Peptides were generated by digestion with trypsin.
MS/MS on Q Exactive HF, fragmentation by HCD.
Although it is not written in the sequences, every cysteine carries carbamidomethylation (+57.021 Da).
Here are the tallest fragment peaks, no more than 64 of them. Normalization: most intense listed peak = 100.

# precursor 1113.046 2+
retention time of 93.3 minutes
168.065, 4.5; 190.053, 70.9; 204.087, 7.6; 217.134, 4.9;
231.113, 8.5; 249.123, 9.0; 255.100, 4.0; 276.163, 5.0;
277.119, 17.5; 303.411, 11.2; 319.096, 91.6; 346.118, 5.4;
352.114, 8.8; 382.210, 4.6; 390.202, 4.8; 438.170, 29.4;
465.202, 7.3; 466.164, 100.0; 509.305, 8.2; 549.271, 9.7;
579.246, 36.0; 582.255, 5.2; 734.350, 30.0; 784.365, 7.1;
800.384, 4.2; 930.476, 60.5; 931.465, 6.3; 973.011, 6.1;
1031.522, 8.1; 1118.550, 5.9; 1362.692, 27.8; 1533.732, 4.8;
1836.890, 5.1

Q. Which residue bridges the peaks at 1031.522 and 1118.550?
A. The spacing of 87.028 matches serine (S), whose residue mass is 87.032.

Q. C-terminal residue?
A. Lysine (K)

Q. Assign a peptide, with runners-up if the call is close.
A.
1) (+42.01)-M(+15.99)EFLLGNPFSTPVGQCLEK (confidence 0.99)

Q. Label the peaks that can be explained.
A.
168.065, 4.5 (?); 190.053, 70.9 (b1); 204.087, 7.6 (?); 217.134, 4.9 (?);
231.113, 8.5 (?); 249.123, 9.0 (internal EF-CO); 255.100, 4.0 (b2-CH4SO); 276.163, 5.0 (?);
277.119, 17.5 (internal EF); 303.411, 11.2 (?); 319.096, 91.6 (b2); 346.118, 5.4 (internal GQC);
352.114, 8.8 (?); 382.210, 4.6 (internal LGNP); 390.202, 4.8 (internal EFL); 438.170, 29.4 (a3);
465.202, 7.3 (?); 466.164, 100.0 (b3); 509.305, 8.2 (?); 549.271, 9.7 (y4);
579.246, 36.0 (b4); 582.255, 5.2 (?); 734.350, 30.0 (y6); 784.365, 7.1 (?);
800.384, 4.2 (?); 930.476, 60.5 (y8); 931.465, 6.3 (?); 973.011, 6.1 (?);
1031.522, 8.1 (y9); 1118.550, 5.9 (y10); 1362.692, 27.8 (?); 1533.732, 4.8 (y14);
1836.890, 5.1 (?)